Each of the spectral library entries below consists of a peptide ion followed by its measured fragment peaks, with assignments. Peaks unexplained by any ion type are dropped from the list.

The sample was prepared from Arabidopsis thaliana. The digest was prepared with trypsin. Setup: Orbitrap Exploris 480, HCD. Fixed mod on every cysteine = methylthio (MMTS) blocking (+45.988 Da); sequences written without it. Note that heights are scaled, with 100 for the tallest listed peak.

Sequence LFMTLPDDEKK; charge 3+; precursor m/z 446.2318
120.081 75 imm F
129.103 22 y1-H2O
130.087 6 y1-NH3
147.113 8 y1
185.093 3 int PD-CO
187.145 20 int TL-CO
197.129 2 int TL-H2O
205.101 13 int MT-CO
213.088 5 int PD
215.086 24 int MT-H2O
215.140 5 int TL
233.096 18 int MT
233.165 51 a2
240.135 5 int EK-H2O
251.122 21 int FM-CO
257.198 2 y2-H2O
258.146 2 int EK
261.161 23 b2
275.208 12 y2
279.117 10 int FM
328.115 9 int PDD
357.178 3 y6-H2O 2+
362.154 9 int FMT-H2O
366.183 26 y6 2+
380.165 8 int FMT
386.241 4 y3-H2O
392.200 3 b3
404.251 8 y3
422.726 3 y7 2+
457.158 16 int PDDE
475.238 5 b4-H2O
493.248 3 b4
519.279 12 y4
585.253 16 int PDDEK
634.306 14 y5
713.348 6 y6-H2O
731.359 100 y6
844.443 19 y7
945.491 22 y8
Assignment confidence: near certain

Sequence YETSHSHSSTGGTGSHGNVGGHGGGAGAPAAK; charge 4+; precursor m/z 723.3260
129.102 37 y1-H2O
130.086 32 y1-NH3
136.076 100 imm Y
147.113 64 y1
169.098 16 int AP
218.150 41 y2
225.099 29 int SH
240.135 12 int APA
265.119 58 a2
293.113 57 b2
386.240 95 y4
447.233 24 y11 2+
472.236 28 y17 3+
504.255 15 y13 2+
514.301 15 y6
618.253 16 b5
639.325 38 y16 2+
642.357 14 y8
650.301 31 y30 4+
650.551 38 y30 4+ isotope
654.647 12 y24 3+
682.563 14 y31 4+
683.658 13 y25 3+
699.381 24 y9
705.292 15 b6
707.851 37 y17 2+
718.824 72 parent-H2O 4+
719.076 97 parent-NH3 4+
729.340 23 y26 3+
756.400 78 y10
758.348 33 y27 3+
769.328 14 b25 3+
779.877 19 y19 2+
780.382 20 y19 2+ isotope
793.005 15 b26 3+
804.041 15 y28 3+
812.012 46 b27 3+
835.690 74 b28 3+
842.344 13 b7
866.732 41 y30 3+
887.420 25 y22 2+
891.722 14 b30 3+
909.746 20 y31 3+
981.464 16 y24 2+
999.423 38 b21 2+
1007.502 31 y13
1024.979 15 y25 2+
Assignment confidence: near certain